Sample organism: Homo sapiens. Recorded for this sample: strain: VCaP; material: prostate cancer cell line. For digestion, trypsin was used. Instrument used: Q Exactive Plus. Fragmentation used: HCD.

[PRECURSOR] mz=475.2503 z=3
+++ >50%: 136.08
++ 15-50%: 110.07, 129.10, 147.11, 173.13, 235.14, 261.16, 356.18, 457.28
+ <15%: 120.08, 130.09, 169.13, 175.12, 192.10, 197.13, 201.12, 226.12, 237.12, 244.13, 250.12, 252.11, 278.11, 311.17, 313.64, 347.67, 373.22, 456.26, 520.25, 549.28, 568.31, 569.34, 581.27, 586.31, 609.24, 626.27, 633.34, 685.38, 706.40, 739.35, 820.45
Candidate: LNM(+15.99)HNLVEPVNK
Estimated confidence: 0.99
PTMs: oxidation on M3; Elemental formula: C61H102N18O19S; Calculated mass: 1422.7289 Da; Explained intensity: 38%; Bonds covered: 6 of 11; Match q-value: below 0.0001; Protein: mRNA-decapping enzyme 1A (DCP1A, Q9NPI6); Organism: Homo sapiens; Observed mass: 1422.729 Da; Residues the ladder does not order: L1-N5, P9-V10
Assigned peaks: 110.07 [imm(H)]; 129.10 [y1-H2O]; 130.09 [y1-NH3]; 147.11 [y1]; 244.13 [y2-NH3]; 261.16 [y2]; 311.17 [b3-CH4SO]; 313.64 [b5++]; 457.28 [y4]; 568.31 [y5-H2O]; 586.31 [y5]; 609.24 [b5-NH3]; 626.27 [b5]; 685.38 [y6]; 739.35 [b6]